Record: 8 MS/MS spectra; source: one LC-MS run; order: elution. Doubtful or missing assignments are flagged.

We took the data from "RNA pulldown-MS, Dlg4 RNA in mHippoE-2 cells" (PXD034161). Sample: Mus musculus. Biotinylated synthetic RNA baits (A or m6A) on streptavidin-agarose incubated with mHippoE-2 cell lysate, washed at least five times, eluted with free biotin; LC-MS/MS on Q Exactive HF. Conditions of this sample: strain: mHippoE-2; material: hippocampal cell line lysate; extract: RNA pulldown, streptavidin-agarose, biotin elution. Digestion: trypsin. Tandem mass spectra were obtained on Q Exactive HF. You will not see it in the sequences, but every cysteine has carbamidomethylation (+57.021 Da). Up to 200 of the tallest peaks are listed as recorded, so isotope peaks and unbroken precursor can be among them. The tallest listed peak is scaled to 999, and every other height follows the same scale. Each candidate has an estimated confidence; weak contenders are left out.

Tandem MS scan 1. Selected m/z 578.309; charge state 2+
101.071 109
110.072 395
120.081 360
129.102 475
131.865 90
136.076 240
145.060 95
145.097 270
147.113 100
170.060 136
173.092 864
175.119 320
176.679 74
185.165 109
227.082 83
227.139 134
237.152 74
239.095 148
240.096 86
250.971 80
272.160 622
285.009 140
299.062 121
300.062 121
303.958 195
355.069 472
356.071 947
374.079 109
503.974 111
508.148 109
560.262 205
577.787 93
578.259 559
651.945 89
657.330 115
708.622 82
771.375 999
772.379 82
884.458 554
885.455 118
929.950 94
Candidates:
#1 TAVLGGTASGHGK [good]
Modifications: none; Chemical formula: C48H82N16O17; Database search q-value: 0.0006; Taxon: Mus musculus
Ions assigned:
110.072 imm H
129.102 y1-H2O
145.060 internal SG
145.097 a2
147.113 y1
173.092 b2
272.160 b3
657.330 y7
771.375 y9
772.379 y9 M+1
884.458 y10
885.455 y10 M+1

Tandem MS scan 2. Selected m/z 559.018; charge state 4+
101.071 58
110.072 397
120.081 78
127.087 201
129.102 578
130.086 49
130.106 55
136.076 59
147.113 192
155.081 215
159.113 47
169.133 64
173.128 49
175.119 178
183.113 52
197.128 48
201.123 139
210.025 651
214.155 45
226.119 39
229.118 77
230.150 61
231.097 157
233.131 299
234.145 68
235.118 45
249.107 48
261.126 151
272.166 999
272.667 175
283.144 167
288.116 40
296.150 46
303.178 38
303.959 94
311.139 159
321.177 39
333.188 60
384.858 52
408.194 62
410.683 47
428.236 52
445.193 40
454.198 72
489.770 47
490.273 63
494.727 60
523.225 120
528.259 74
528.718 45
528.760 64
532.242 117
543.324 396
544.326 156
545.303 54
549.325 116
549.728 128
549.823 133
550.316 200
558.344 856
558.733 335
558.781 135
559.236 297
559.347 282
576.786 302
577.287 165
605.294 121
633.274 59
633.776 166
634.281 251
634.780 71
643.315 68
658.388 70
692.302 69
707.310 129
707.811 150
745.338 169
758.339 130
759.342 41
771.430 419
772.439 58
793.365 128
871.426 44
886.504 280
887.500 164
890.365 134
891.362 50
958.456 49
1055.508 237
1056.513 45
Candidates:
#1 QLSHDQESVGPPSLDGQHSSK [firm]
Modifications: none; Chemical formula: C92H145N29O36; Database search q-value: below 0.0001; Taxon: Mus musculus
Ions assigned:
101.071 a1
110.072 imm H
129.102 y1-H2O
130.086 y1-NH3
130.106 y1-H2O M+1
147.113 y1
214.155 a2
234.145 y2
321.177 y3
384.858 y11+++
410.683 b7-H2O++
454.198 b8-H2O++
528.259 y10++
528.760 y10++ M+1
532.242 b10-H2O++
576.786 y11++
577.287 y11++ M+1
605.294 y12++
643.315 y6
692.302 b6-NH3
758.339 y7
759.342 y7 M+1
871.426 y8
958.456 y9
1055.508 y10
1056.513 y10 M+1

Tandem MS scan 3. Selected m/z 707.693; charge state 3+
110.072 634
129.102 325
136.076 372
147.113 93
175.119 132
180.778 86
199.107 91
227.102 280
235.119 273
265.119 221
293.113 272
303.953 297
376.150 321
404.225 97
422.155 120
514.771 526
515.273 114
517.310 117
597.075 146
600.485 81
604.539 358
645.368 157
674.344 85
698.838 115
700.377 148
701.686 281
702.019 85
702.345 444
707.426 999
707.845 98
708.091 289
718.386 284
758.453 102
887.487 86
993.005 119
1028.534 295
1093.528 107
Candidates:
#1 HPELLQPYDPEKNEVNAK [good]
Modifications: none; Chemical formula: C94H145N25O31; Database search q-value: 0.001; Taxon: Mus musculus
Ions assigned:
110.072 imm H
129.102 y1-H2O
136.076 imm Y
147.113 y1
199.107 internal PE-CO
227.102 internal PE
235.119 b2
376.150 internal PYD
514.771 y9++
515.273 y9++ M+1
674.344 y6
700.377 b6-H2O
701.686 p-H2O+++
702.019 p-H2O+++ M+1
702.345 y12++
718.386 b6
1028.534 y9
1093.528 b9

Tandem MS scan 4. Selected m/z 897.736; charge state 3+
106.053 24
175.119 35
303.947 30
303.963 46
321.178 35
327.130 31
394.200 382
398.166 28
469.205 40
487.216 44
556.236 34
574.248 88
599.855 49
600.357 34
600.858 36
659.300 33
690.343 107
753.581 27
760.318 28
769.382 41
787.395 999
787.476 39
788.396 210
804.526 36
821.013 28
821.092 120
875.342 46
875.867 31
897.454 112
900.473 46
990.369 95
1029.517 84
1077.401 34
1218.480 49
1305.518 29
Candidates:
#1 EGSAAASPADM[Oxidation]ELDSDVEIPPGSQSSK [good]
Modifications: oxidation on M11; Chemical formula: C109H175N29O48S; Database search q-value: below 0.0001; Taxon: Mus musculus
Ions assigned:
321.178 y3
327.130 b4-H2O
394.200 y8++
398.166 b5-H2O
469.205 b6-H2O
487.216 b6
556.236 b7-H2O
574.248 b7
690.343 y7
769.382 y8-H2O
787.395 y8
788.396 y8 M+1
900.473 y9
1029.517 y10

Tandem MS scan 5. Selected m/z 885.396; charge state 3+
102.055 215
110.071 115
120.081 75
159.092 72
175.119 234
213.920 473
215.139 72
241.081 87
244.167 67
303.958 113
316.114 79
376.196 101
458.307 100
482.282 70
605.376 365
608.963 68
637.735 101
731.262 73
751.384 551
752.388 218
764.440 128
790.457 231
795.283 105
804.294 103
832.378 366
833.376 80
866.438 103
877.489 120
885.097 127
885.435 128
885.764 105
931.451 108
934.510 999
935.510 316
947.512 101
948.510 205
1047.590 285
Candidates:
#1 QEDVEDHYEM[Oxidation]GEELGSGQFAIVR [good]
Modifications: oxidation on M10; Chemical formula: C112H168N30O43S; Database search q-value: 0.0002; Taxon: Mus musculus
Ions assigned:
102.055 imm E
110.071 imm H
120.081 imm F
175.119 y1
241.081 b2-NH3
316.114 internal GEE
458.307 y4
605.376 y5
637.735 b10-H2O++
731.262 b12-NH3++
790.457 y7
795.283 b13-H2O++
804.294 b13++
877.489 y8
934.510 y9
935.510 y9 M+1
1047.590 y10

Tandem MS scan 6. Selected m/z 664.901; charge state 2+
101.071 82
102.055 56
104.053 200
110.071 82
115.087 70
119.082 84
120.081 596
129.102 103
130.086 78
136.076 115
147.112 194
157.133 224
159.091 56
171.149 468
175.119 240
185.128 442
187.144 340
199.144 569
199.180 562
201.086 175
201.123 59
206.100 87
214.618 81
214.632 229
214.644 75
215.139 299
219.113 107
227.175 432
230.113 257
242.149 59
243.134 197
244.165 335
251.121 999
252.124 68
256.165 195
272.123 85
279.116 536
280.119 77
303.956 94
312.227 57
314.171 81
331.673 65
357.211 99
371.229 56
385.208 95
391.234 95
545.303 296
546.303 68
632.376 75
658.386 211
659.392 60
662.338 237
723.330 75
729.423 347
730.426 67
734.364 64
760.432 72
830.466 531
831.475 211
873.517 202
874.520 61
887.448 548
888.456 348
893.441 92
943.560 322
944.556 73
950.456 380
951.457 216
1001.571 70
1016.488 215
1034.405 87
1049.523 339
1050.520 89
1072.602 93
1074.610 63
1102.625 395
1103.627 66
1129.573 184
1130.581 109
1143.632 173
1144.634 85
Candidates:
#1 IITQLQLQFPK [firm]
Modifications: none; Chemical formula: C63H105N15O16; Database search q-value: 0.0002; Taxon: Mus musculus
Ions assigned:
101.071 imm Q
120.081 imm F
129.102 y1-H2O
130.086 y1-NH3
147.112 y1
199.180 a2
227.175 b2
244.165 y2
391.234 y3
632.376 y5
760.432 y6
873.517 y7
874.520 y7 M+1
1001.571 y8
1102.625 y9
1103.627 y9 M+1
Probably co-isolated: VVLEGPAPWGFR, 2+, precursor 664.36. Ions: y1 175.119, b2 199.144, b3 312.227, y5 662.338, y8 887.448, y9 1016.488, y10 1129.573

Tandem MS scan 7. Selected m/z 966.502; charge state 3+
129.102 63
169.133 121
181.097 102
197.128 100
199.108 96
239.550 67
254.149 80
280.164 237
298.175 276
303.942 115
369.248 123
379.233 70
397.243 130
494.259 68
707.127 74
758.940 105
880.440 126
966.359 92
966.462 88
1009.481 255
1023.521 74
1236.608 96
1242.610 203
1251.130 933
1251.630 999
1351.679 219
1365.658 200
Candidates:
#1 VPTVPPRPGSSLSGSIENLESEAVFEAK [good]
Modifications: none; Chemical formula: C127H205N33O44; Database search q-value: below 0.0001; Taxon: Mus musculus
Ions assigned:
129.102 y1-H2O
169.133 a2
181.097 internal PT-H2O
197.128 b2
199.108 internal PT
280.164 b3-H2O
298.175 b3
369.248 a4
379.233 b4-H2O
397.243 b4
494.259 y4
880.440 y8
1009.481 y9
1236.608 y11
1242.610 y24-NH3++
1251.130 y24++
1251.630 y24++ M+1
1365.658 y12

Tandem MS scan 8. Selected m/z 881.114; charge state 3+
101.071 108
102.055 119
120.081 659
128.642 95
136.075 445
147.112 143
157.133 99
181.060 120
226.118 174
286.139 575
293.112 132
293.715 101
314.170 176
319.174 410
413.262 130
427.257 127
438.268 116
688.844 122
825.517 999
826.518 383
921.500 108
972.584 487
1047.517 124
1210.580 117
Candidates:
#1 AAGFPQYAQLYEDSQFPINIAAVK [tentative]
Ions assigned:
101.071 imm Q
102.055 imm E
120.081 imm F
136.075 imm Y
147.112 y1
226.118 internal PQ
293.112 internal YE
413.262 y8++
438.268 internal PINI
825.517 y8
826.518 y8 M+1
972.584 y9
1047.517 b10
1210.580 b11